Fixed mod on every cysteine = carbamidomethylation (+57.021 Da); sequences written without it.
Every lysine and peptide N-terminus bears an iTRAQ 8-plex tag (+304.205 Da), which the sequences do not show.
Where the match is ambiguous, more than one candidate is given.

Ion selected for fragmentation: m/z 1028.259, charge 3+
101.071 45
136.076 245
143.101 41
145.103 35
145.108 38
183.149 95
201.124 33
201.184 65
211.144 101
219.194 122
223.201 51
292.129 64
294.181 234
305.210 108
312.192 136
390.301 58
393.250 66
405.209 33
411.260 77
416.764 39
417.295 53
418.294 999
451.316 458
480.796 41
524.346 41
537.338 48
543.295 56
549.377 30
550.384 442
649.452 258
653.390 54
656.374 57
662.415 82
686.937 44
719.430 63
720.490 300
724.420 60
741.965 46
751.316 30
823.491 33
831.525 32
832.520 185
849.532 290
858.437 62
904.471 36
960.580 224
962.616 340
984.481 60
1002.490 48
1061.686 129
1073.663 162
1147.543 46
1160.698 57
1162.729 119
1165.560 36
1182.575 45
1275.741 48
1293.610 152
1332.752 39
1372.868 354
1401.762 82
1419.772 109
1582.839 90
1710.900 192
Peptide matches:
  LPFGLQLSDGSYQPLTVLEAVVK, firm, 99%
Calculated mass: 3081.7575 Da
Cleavages seen: 19 of 22
Source protein: Uncharacterized protein (PTTT1_LOCUS44190, A0A8J9XB89)
Taxon: Phaeodactylum tricornutum
Measured neutral mass: 3081.755 Da
Peak annotations: 451.316: y1, 550.384: y2, 649.452: y3, 720.490: y4, 849.532: y5, 962.616: y6, 1061.686: y7, 1162.729: y8, 1372.868: y10, 686.937: y10(2+), 418.294: b1, 662.415: b3, 719.430: b4, 832.520: b5, 960.580: b6, 1073.663: b7, 1160.698: b8, 1332.752: b10, 1419.772: b11, 1582.839: b12, 1710.900: b13, 831.525: y5-18, 741.965: y11-18(2+), 823.491: y12-18(2+), 1401.762: b11-18, 390.301: a1, 183.149: int. PL-28, 201.124: int. LS, 211.144: int. PL, 292.129: int. YQ, 294.181: int. PLT-18, 312.192: int. PLT, 411.260: int. PLTV, 524.346: int. PLTVL, 543.295: int. PFGLQ, 656.374: int. PFGLQL, 101.071: Q immonium, 136.076: Y immonium, 305.210: tag ion

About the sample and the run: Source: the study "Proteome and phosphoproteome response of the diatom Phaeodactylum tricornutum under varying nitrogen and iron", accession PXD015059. The sample material stems from Phaeodactylum tricornutum. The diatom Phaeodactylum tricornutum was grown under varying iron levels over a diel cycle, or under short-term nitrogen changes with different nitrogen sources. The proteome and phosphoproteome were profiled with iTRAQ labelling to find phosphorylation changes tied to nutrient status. Conditions of this sample: material: cells. The digesting enzyme was trypsin. Data acquired on LTQ Orbitrap Velos.